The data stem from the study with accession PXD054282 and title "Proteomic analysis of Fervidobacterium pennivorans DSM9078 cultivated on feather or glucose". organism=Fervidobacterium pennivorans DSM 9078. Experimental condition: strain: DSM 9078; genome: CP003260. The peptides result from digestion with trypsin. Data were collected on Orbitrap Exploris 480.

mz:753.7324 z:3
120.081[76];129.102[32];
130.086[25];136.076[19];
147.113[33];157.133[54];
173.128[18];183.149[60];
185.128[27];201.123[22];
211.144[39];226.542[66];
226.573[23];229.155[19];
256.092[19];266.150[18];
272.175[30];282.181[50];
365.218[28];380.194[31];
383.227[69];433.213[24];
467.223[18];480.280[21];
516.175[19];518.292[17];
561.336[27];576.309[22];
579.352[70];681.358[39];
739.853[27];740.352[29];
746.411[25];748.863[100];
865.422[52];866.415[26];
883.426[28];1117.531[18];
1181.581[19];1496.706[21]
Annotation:
y_13²⁺	748.863
F immonium	120.081
internal PLATPV	579.352
internal PLAT	383.227
internal IP-CO	183.149
a_2	157.133
y_7-H2O	865.422
b_3	282.181
internal IP	211.144
y_6	681.358
y_1	147.113
y_1-H2O	129.102
internal PPAN	380.194
y_13-NH3²⁺	740.352
internal VPPA	365.218
y_7	883.426
y_13-H2O²⁺	739.853
b_2	185.128
y_7-NH3	866.415
y_1-NH3	130.086
y_7-H2O²⁺	433.213
internal PVPPAN	576.309
y_13	1496.706
internal PLATP	480.280
y_2-NH3	229.155
Y immonium	136.076
internal PPANS	467.223
internal PPA	266.150
y_9	1117.531
y_5	518.292
Proposed peptide: AIPLATPVPPANSFW[+15.9949]YNSAVK, probability 40%